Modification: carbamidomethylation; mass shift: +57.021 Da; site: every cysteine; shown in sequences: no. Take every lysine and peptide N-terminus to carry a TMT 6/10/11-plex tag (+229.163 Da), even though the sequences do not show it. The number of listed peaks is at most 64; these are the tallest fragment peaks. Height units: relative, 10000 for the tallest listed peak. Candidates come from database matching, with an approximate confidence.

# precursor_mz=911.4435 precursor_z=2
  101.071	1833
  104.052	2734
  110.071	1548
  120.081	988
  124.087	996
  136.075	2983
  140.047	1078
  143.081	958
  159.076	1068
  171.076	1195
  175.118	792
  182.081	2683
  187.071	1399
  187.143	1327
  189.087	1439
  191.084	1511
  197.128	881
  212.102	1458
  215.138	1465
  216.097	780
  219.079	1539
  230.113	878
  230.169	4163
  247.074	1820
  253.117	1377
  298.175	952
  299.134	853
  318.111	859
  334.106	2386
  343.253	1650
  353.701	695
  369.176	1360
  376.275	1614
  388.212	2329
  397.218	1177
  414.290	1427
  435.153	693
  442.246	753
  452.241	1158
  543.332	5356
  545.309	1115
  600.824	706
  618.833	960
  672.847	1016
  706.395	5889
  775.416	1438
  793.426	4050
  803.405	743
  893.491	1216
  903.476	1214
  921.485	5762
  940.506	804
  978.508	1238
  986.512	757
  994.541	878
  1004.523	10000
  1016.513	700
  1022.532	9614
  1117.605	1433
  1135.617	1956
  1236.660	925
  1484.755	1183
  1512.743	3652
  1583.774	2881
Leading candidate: LAEYSQTLTSMDAY (prob. 0.99)
Modifications: only the fixed ones; Mass error: +1.1 ppm; Cleavages seen: 11 of 13; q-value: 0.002; Source protein: T-complex protein 1 subunit delta (NEMVEDRAFT_v1g176357, A7T288); Residues the ladder does not order: S10-D12
Peak identities:
  101.071	1833 imm(Q)
  104.052	2734 imm(M)
  110.071	1548 ?
  120.081	988 ?
  124.087	996 ?
  136.075	2983 imm(Y)
  140.047	1078 ?
  143.081	958 ?
  159.076	1068 int DA-CO
  171.076	1195 int TS-H2O
  175.118	792 ?
  182.081	2683 y1
  187.071	1399 int DA
  187.143	1327 int TL-CO
  189.087	1439 int TS
  191.084	1511 int SM-CO
  197.128	881 int TL-H2O
  212.102	1458 int QT-H2O
  215.138	1465 int TL
  216.097	780 int SQ
  219.079	1539 int SM
  230.113	878 int QT
  230.169	4163 tag ion
  247.074	1820 int MD
  253.117	1377 y2
  298.175	952 ?
  299.134	853 ?
  318.111	859 int MDA
  334.106	2386 int SMD
  343.253	1650 b1
  353.701	695 ?
  369.176	1360 ?
  376.275	1614 ?
  388.212	2329 ?
  397.218	1177 ?
  414.290	1427 b2
  435.153	693 int TSMD
  442.246	753 ?
  452.241	1158 ?
  543.332	5356 b3
  545.309	1115 ?
  600.824	706 ?
  618.833	960 ?
  672.847	1016 ?
  706.395	5889 b4
  775.416	1438 b5-H2O
  793.426	4050 b5
  803.405	743 ?
  893.491	1216 a6
  903.476	1214 b6-H2O
  921.485	5762 b6
  940.506	804 ?
  978.508	1238 ?
  986.512	757 ?
  994.541	878 a7
  1004.523	10000 b7-H2O
  1016.513	700 ?
  1022.532	9614 b7
  1117.605	1433 b8-H2O
  1135.617	1956 b8
  1236.660	925 b9
  1484.755	1183 ?
  1512.743	3652 ?
  1583.774	2881 ?

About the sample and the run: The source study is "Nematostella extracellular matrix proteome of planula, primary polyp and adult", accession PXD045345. The analysed material came from Nematostella vectensis. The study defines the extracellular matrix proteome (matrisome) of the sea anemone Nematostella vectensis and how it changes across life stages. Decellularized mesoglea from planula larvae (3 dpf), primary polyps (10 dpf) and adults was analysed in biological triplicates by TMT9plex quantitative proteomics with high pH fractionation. Recorded for this sample: material: decellularized mesoglea (extracellular matrix). The peptides result from digestion with trypsin. Acquired on Q Exactive.